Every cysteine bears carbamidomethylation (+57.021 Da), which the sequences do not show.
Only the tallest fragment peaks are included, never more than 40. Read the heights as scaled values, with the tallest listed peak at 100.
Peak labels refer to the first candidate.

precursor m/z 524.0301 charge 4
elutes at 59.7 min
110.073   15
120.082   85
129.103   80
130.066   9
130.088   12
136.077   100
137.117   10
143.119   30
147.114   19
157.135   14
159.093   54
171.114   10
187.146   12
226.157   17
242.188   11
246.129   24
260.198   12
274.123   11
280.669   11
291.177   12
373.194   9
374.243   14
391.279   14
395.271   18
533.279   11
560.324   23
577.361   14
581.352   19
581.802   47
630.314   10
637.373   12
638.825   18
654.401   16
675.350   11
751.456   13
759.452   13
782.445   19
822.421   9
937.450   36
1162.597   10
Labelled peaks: {"147.114": "y1 +K", "260.198": "y2 +L", "374.243": "y3 +N", "560.324": "y4 +W", "675.350": "y5 +D", "822.421": "y6 +F", "937.450": "y7 +D", "533.279": "y8^2 +K", "1162.597": "y9 +P", "581.802": "y9^2", "638.825": "y10^2 +N", "242.188": "b2 +LK", "654.401": "b6", "129.103": "y1-H2O", "130.088": "y1-NH3", "630.314": "y10-NH3^2", "637.373": "b6-NH3", "226.157": "internal PK", "120.082": "immonium F", "136.077": "immonium Y", "159.093": "immonium W"}
Likeliest peptide: LKAINNYNPKDFDWNLK - almost certain
Mods: none | Formula: C97H145N25O27 | Monoisotopic mass: 2092.0742 Da | Mass error: +8.2 ppm | Intensity explained: 69% | Cleavages seen: 12 of 16 | From protein: YTH domain-containing family protein 3 (YTHDF3, Q7Z739) | Position in protein: 398-414 | Organism: Homo sapiens

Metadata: The sample was prepared from Homo sapiens. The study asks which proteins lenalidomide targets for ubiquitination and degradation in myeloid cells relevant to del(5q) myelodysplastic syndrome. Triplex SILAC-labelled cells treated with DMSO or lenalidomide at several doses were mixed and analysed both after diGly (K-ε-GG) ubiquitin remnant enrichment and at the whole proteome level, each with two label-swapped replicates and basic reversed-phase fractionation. The sample: extract: whole proteome; method: triplex SILAC (light/medium/heavy), basic reversed-phase fractionation, Q Exactive; silac mix: light DMSO, medium lenalidomide 1 uM, heavy lenalidomide 10 uM; fraction: 18. The proteins underwent trypsin digestion. The fragments were produced by HCD.